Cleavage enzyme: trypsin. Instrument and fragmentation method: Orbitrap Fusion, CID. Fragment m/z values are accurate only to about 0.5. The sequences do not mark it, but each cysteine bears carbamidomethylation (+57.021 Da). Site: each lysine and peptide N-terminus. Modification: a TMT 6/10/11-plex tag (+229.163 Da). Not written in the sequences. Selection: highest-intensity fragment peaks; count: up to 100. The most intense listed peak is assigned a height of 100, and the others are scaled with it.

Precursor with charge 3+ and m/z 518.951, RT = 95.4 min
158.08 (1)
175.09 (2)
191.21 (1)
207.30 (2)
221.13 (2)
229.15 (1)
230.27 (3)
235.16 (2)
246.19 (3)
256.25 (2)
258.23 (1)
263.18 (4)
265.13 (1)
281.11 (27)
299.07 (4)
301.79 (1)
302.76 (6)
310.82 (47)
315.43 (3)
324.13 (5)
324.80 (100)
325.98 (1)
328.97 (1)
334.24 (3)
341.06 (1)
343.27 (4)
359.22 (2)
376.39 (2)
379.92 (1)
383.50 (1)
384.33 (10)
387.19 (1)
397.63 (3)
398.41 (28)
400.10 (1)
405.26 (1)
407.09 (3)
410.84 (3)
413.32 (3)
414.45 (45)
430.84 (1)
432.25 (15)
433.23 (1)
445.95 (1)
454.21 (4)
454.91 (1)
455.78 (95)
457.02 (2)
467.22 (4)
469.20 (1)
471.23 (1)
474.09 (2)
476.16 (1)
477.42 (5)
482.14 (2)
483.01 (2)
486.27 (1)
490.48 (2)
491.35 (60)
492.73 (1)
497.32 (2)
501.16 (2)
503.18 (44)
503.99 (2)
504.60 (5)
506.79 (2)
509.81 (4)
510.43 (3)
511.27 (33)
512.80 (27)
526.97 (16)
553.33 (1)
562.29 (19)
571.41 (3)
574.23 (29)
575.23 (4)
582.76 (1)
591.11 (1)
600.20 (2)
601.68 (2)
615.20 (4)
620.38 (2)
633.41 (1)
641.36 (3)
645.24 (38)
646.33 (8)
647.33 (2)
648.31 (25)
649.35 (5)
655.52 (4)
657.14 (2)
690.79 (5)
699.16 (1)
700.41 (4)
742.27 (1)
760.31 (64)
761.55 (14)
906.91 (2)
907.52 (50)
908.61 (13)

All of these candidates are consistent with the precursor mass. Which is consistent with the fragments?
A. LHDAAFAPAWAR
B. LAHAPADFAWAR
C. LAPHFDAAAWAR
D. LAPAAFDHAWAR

C: LAPHFDAAAWAR. Matched b and y ions by option: 10 for A, 14 for B, 22 for C and 13 for D.

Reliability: 0.99
Fragment annotation:
175.09  y1+
246.19  y2+
324.80  b4++
343.27  b1+
398.41  b5++
432.25  y3+
433.23  y3+ isotope
454.21  y8++
455.78  b6++
491.35  b7++
503.18  y4+
503.99  y4+ isotope
511.27  b3+
512.80  p-H2O+++
526.97  b8++
562.29  b9++ or y10-H2O++
571.41  y10++
574.23  y5+
575.23  y5+ isotope
620.38  a4+
645.24  y6+
646.33  y6+ isotope
648.31  b4+
649.35  b4+ isotope
655.52  b10++
690.79  b11++
760.31  y7+
907.52  y8+
908.61  y8+ isotope